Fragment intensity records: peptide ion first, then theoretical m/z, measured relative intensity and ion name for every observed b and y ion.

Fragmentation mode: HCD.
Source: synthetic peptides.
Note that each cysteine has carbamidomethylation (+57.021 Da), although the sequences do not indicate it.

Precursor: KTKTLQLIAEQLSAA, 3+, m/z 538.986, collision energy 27
(161.092,424) [y2];(230.150,16) [b2];(248.124,153) [y3];(350.721,7) [b6++];(358.245,9) [b3];(361.208,22) [y4];(407.263,35) [b7++];(459.293,7) [b4]
(463.805,94) [b8++];(489.267,3) [y5];(499.324,164) [b9++];(563.845,419) [b10++];(627.874,999) [b11++];(684.417,186) [b12++];(700.435,26) [b6];(727.932,154) [b13++]
(763.451,23) [b14++];(813.519,37) [b7];(926.603,48) [b8];(997.640,21) [b9];(1126.683,28) [b10];(1254.742,18) [b11]

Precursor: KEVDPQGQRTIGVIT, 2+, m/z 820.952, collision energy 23
(120.066,16) [y1];(233.150,48) [y2];(258.145,27) [b2];(357.213,82) [b3];(472.240,986) [b4];(585.336,30) [y11++];(626.836,153) [b11++];(655.347,52) [b12++]
(697.352,40) [b6];(704.881,636) [b13++];(756.904,34) [y14++];(759.472,26) [y7];(761.423,999) [b14++];(882.432,15) [b8];(944.552,52) [y9];(1072.611,14) [y10]
(1139.580,14) [b10];(1169.664,704) [y11];(1252.664,15) [b11];(1284.691,52) [y12];(1383.759,38) [y13]

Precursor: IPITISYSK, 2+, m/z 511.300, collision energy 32
(147.113,44) [y1];(211.144,345) [b2];(234.145,86) [y2];(324.228,15) [b3];(397.208,65) [y3];(406.232,10) [y7++];(425.276,32) [b4];(454.758,967) [y8++]
(484.240,185) [y4];(597.324,143) [y5];(625.392,3) [b6];(698.372,999) [y6];(811.456,447) [y7];(908.509,360) [y8]

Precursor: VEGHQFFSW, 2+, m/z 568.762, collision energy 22
(205.097,817) [y1];(229.118,103) [b2];(286.140,3) [b3];(292.129,999) [y2];(349.666,4) [b6++];(423.199,76) [b4];(423.201,76) [b7++];(439.198,83) [y3]
(466.717,82) [b8++];(519.227,18) [y8++];(551.257,129) [b5];(586.266,20) [y4];(698.326,196) [b6];(714.325,13) [y5];(845.394,767) [b7];(851.383,5) [y6]
(908.405,118) [y7];(932.426,603) [b8];(1037.448,43) [y8]

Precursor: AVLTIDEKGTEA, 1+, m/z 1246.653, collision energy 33
(171.113,473) [b2];(284.197,568) [b3];(385.245,999) [b4];(505.262,977) [y5];(613.356,164) [b6];(634.304,414) [y6];(749.331,212) [y7];(927.515,348) [b9]
(1028.562,201) [b10]